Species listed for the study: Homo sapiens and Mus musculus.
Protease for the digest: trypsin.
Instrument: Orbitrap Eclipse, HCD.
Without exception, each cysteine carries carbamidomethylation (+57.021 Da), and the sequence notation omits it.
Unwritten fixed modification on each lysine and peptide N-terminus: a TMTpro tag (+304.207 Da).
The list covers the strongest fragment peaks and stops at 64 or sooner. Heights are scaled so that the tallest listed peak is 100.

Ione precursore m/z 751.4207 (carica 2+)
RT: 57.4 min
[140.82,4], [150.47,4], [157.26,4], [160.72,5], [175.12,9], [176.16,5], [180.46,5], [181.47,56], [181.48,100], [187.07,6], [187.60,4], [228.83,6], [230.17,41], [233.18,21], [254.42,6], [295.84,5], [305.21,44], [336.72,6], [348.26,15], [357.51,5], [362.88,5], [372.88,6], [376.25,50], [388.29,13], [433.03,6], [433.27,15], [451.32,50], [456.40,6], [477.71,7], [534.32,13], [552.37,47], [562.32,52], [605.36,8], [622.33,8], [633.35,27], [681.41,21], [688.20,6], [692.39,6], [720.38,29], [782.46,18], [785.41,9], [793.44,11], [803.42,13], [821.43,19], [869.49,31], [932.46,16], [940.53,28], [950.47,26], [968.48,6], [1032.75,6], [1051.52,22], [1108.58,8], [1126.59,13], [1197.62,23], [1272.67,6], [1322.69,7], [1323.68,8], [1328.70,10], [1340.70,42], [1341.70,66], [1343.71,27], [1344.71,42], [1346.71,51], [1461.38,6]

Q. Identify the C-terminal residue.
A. It is lysine (K).

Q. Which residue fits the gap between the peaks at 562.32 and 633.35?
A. Here the gap is 71.03, a match for alanine (A) with its residue mass of 71.04.

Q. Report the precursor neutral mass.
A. 1500.827 Da, which is the difference m/z − 1.00728 multiplied by 2.

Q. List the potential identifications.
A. AGEASTETK
Est. probability: 0.99
Competing matches: none in contention

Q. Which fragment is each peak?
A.
int GE	187.07
cleaved tag	305.21
a1	348.26
b1	376.25
b2	433.27
y1	451.32
a3	534.32
y2	552.37
b3	562.32
a4	605.36
b4	633.35
y3	681.41
a5	692.39
b5	720.38
y4	782.46
a6	793.44
b6-H2O	803.42
b6	821.43
y5	869.49
b7-H2O	932.46
y6	940.53
b7	950.47
b8	1051.52
y8-H2O	1108.58
y8	1126.59

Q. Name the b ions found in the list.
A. b1, b2, b3, b4, b5, b6, b7 and b8.

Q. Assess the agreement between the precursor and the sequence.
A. The deviation from the calculated m/z of 751.4213 is -0.8 ppm.

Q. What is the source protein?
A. WW domain-binding protein 4 (Wbp4, Q61048, Mus musculus), residues 237 to 245.